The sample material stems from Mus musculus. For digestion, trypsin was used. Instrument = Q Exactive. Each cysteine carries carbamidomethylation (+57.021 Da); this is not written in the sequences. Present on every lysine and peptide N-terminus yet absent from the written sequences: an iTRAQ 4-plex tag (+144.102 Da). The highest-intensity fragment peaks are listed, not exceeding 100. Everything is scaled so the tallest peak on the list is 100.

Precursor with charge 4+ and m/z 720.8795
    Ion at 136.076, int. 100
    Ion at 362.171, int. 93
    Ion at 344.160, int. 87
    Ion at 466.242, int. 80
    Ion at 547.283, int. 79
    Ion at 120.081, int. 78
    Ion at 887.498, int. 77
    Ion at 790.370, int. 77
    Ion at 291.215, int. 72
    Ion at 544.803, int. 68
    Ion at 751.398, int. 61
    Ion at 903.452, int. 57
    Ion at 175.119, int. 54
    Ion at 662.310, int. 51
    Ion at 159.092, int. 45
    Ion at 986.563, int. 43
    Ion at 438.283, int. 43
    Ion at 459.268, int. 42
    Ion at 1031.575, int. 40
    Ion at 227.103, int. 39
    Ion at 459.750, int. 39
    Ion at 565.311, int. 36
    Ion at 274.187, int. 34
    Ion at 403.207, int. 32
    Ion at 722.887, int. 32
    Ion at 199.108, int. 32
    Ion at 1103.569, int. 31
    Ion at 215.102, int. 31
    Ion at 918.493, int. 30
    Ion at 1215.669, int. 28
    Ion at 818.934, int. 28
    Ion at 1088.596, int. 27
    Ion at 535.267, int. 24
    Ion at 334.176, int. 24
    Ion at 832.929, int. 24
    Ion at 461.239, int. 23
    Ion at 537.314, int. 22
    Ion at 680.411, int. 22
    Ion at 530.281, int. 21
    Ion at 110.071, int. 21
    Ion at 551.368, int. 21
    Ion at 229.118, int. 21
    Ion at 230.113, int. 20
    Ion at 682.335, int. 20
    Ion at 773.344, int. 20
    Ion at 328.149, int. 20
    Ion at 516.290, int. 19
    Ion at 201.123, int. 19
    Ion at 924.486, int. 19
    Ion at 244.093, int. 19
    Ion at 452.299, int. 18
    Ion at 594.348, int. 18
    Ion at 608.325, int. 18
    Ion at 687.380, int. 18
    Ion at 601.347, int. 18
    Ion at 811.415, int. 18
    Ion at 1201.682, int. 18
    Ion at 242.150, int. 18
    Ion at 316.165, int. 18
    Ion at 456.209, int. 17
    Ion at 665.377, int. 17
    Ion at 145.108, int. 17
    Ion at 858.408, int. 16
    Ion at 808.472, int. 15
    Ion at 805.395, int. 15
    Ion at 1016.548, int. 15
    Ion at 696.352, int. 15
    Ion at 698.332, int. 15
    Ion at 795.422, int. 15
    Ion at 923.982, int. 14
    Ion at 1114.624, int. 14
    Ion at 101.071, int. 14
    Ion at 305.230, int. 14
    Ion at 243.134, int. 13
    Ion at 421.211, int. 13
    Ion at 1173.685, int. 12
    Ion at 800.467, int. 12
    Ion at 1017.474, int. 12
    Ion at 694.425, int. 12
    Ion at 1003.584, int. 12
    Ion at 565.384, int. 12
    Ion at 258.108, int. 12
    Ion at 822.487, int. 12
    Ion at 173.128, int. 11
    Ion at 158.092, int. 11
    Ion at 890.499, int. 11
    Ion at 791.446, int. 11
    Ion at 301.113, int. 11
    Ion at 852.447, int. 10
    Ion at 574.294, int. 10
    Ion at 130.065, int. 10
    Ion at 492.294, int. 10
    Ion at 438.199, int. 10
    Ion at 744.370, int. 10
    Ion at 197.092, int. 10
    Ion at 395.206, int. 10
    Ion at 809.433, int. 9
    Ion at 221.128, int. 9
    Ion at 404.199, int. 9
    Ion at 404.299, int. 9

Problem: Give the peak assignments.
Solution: y1 +R 175.119; y2 +V 274.187; y5 +SGE 547.283; y6 +D 662.310; y7 +Q 790.370; y8 +L 903.452; y10 +SL 1103.569; b3 +RND 530.281; b5++ +FQ 403.207; b6 +L 918.493; b6++ 459.750; b7 +I 1031.575; b7++ 516.290; b8 +G 1088.596; b8++ 544.803; b9 +I 1201.682; b9++ 601.347; b10++ +Q 665.377; b11++ +D 722.887; b12++ +G 751.398; b13++ +Y 832.929; y1-NH3 158.092; y7-NH3 773.344; b15-H2O++ 923.982; a6 890.499; a7 1003.584; a9 1173.685; internal-LS-CO 173.128; internal-LS 201.123; internal-EV 229.118; internal-QL 242.150; internal-QD 244.093; internal-QDG 301.113; internal-GYL 334.176; internal-GYLS 421.211; Q immonium 101.071; F immonium 120.081; Y immonium 136.076; cleaved tag 145.108; b15-H2O++ M+1 924.486

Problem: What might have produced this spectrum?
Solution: RNDFQLIGIQDGYLSLLQDSGEVR
Estimated probability: 0.99
Other candidates: n/a

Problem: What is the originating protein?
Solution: Eukaryotic translation initiation factor 5A-1 (Eif5a, P63242), residues 86 to 109.

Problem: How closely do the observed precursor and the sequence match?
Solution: Using the theoretical m/z of 720.8798, one obtains an error of -0.4 ppm.